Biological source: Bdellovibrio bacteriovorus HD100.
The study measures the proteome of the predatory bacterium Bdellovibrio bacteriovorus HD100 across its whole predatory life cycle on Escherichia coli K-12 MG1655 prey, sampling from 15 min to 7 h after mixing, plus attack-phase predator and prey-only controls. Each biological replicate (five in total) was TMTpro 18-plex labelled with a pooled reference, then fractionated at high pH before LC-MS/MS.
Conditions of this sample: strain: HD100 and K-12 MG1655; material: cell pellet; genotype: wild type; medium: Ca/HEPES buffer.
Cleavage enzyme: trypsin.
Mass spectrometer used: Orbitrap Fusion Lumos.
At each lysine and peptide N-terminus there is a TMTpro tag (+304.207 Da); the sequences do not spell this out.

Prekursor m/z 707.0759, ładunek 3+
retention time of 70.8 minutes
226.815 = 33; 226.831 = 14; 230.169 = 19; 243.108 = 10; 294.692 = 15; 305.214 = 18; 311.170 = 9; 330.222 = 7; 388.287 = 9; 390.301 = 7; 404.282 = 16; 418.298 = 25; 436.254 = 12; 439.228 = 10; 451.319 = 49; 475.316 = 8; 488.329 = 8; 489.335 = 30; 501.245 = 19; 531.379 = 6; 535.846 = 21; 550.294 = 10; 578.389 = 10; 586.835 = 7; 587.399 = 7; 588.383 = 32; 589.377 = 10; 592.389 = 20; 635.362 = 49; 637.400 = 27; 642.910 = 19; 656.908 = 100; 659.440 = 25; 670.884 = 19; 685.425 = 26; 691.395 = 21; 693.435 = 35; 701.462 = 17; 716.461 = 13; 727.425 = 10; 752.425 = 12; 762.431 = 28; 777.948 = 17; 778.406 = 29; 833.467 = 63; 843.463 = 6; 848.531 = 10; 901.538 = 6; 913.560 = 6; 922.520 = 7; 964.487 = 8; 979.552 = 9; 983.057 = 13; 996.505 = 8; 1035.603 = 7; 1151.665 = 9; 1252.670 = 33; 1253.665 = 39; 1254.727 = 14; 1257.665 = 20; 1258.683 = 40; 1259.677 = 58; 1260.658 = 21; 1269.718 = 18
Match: VTADAAPVNQFLHK (confidence 0.99)
Chemical formula: C84[13C]14H157N21[15N]4O26
Calculated monoisotopic mass: 2118.2083 Da
Error: -1.1 ppm
Protein: DUF1254 domain-containing protein (Bd0996, Q6MP68)
Protein positions: 71-84
Taxon: Bdellovibrio bacteriovorus
Measured neutral mass: 2118.206 Da
Residues the ladder does not order: T2-D4, P7-Q10
Assigned peaks: {"y2^2": 294.692, "tag ion": 305.214, "internal PVN": 311.170, "b1": 404.282, "internal PVNQ": 439.228, "y1": 451.319, "y7-NH3^2": 586.835, "y2": 588.383, "y8-NH3^2": 635.362, "y9-NH3^2": 670.884, "b4": 691.395, "y3": 701.462, "b5": 762.431, "b6": 833.467, "y4": 848.531, "y8-NH3": 1269.718}